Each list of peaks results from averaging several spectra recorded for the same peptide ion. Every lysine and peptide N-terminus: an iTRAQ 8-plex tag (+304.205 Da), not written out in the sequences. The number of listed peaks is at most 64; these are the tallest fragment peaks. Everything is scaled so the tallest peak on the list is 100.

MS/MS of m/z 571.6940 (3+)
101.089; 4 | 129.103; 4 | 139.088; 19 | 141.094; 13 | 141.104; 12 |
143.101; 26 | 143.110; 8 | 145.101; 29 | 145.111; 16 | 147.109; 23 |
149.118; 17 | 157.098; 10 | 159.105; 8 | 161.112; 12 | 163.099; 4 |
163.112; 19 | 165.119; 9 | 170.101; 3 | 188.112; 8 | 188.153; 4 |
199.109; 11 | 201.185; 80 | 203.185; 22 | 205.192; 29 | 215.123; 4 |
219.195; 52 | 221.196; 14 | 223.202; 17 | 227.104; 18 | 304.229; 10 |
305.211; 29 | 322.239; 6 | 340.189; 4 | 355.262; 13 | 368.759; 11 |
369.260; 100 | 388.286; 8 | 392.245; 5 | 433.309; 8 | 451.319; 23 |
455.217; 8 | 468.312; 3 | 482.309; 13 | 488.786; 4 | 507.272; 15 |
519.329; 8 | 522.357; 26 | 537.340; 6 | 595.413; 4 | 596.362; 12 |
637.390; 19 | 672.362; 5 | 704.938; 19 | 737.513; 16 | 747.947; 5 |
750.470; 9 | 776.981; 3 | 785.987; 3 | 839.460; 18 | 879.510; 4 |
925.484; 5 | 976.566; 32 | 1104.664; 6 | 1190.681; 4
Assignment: KPELDAK
Probability: 99%
Chemical formula: C56[13C]21H133N18[15N]3O21; Calculated mass: 1712.0600 Da; Intensity explained: 32%; Backbone bonds with an ion: 6 of 6; From protein: Small ribosomal subunit protein uS3 (rpsC, P0A7V3); Order not shown by the fragments: none
Labelled peaks:
369.260 → b1(2+)
976.566 → y6
305.211 → cleaved tag
522.357 → y2
451.319 → y1
637.390 → y3
737.513 → b1
482.309 → b3(2+)
596.362 → b5(2+)
750.470 → y4
433.309 → y1-H2O
455.217 → internal PELD
488.786 → y6(2+)
340.189 → internal PEL
879.510 → y5

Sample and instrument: The sample was prepared from Escherichia coli. Note that fragmentation was by HCD.